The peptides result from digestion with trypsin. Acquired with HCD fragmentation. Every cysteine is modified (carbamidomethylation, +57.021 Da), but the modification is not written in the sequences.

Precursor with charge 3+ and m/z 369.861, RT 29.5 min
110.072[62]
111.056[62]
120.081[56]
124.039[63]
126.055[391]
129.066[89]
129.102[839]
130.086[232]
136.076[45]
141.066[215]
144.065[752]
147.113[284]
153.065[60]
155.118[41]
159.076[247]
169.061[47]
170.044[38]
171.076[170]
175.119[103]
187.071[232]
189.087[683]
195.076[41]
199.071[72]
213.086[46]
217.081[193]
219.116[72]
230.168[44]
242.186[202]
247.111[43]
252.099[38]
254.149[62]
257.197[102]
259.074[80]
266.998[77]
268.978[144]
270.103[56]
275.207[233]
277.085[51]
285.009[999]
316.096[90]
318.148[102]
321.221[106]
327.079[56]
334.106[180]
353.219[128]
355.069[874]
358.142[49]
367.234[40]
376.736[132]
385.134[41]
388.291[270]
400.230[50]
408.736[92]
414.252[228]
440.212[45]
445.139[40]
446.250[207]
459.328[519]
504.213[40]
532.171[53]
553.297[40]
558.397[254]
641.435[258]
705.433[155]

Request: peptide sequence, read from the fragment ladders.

The precursor's neutral mass is 1106.561 Da, given m/z 369.861 and charge 3+.

Stepping through the y ions from the C-terminus, beginning from water plus a proton (19.018):
y1 147.113: +128.095 = K
y2 275.207: +128.094 = K
y3 388.291: +113.084 = L/I
y4 459.328: +71.037 = A
y5 558.397: +99.069 = V
y6 705.433: +147.036 = M(+15.99)
Delta mass, final y ion to intact peptide (MH+): 402.14 = a gap of unknown composition

Together the steps give <402.14>M(ox)VALKK, with each open stretch written as its mass. L is written for L/I.

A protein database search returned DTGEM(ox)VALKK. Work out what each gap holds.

DTGE weighs 402.139, for the gap of 402.14.
Whole peptide: calculated 1106.564 Da, measured 1106.561.

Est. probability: 99%
Ion assignments:
mz,ion
129.102,y1-H2O
130.086,y1-NH3
147.113,y1
189.087,a2
199.071,b2-H2O
217.081,b2
230.168,y4^2
257.197,y2-H2O
275.207,y2
316.096,int GEM(ox)-H2O
318.148,int M(ox)VA
321.221,y6-CH4SO^2
334.106,int GEM(ox)
353.219,y6^2
385.134,b4-H2O
388.291,y3
408.736,y7-H2O^2
414.252,y8-CH4SO^2
446.250,y8^2
459.328,y4
532.171,b5-H2O
558.397,y5
641.435,y6-CH4SO
705.433,y6